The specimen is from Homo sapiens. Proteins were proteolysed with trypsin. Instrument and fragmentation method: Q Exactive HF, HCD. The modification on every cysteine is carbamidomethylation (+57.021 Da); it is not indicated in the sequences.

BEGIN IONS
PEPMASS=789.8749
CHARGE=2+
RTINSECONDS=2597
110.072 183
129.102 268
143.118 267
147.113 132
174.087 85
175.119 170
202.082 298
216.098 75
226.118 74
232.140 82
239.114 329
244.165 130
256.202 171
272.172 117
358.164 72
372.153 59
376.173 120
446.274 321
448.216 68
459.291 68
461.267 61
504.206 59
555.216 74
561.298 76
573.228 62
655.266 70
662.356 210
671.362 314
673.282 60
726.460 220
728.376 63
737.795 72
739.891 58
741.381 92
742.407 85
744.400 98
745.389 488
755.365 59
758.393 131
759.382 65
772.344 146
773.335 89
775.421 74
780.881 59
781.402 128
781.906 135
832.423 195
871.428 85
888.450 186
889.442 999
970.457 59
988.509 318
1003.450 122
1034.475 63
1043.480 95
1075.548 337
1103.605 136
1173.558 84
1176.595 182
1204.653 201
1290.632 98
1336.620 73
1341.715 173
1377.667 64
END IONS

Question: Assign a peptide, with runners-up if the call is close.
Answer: {"NSSNTSVGSPSN[Deamidated]TIGR": 0.98}

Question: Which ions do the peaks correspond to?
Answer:
mz,ion
174.087,a2
175.119,y1
202.082,b2
216.098,NT internal
232.140,y2
446.274,y4
504.206,b5
561.298,y5
573.228,b6-H2O
673.282,b7-NH3
745.389,y7
780.881,precursor-H2O^2
832.423,y8
871.428,y9-H2O
889.442,y9
988.509,y10
1075.548,y11
1176.595,y12
1290.632,y13
1377.667,y14

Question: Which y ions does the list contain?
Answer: y1, y2, y4, y5, y7, y8, y9, y10, y11, y12, y13 and y14.

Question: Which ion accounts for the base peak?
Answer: What appears at m/z 889.442 is y9, namely the last 9 residues (GSPSNTIGR), charge 1+.

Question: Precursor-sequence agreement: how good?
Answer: +4.5 ppm, based on a calculated m/z of 789.8713.

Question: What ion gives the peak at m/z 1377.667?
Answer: At m/z 1377.667 the ion is y14, which denotes the last 14 residues (SNTSVGSPSNTIGR), charge 1+.